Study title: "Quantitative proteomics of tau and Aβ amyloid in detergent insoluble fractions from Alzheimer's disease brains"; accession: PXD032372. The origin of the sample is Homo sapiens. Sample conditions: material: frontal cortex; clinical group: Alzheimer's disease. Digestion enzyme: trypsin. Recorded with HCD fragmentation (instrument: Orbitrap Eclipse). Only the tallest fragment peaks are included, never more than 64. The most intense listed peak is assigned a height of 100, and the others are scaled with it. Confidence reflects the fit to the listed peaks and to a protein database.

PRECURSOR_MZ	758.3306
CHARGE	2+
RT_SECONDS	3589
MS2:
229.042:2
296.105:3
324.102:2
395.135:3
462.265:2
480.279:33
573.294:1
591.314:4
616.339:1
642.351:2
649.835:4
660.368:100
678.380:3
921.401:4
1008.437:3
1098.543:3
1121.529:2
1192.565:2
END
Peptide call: C(+57.02)YALSPDDGTNFR (confidence 90%)
Mods: carbamidomethylation on C1; Formula: C64H94N18O23S; Precursor mass error: +0.4 ppm; Bonds covered: 4 of 12; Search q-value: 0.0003; From protein: UDP-N-acetylglucosamine--peptide N-acetylglucosaminyltransferase 110 kDa subunit (OGT, O15294); Position in protein: 590-602; Protein's organism: Homo sapiens; Precursor neutral mass: 1514.647 Da; Cleavage: one end was not made by the enzyme; Residues whose order the peaks leave open: C1-Y2, P6-R13
Assigned peaks: a(2) = 296.105, b(2) = 324.102, b(3) = 395.135, y(8) = 921.401, y(9) = 1008.437, y(10) = 1121.529, y(11) = 1192.565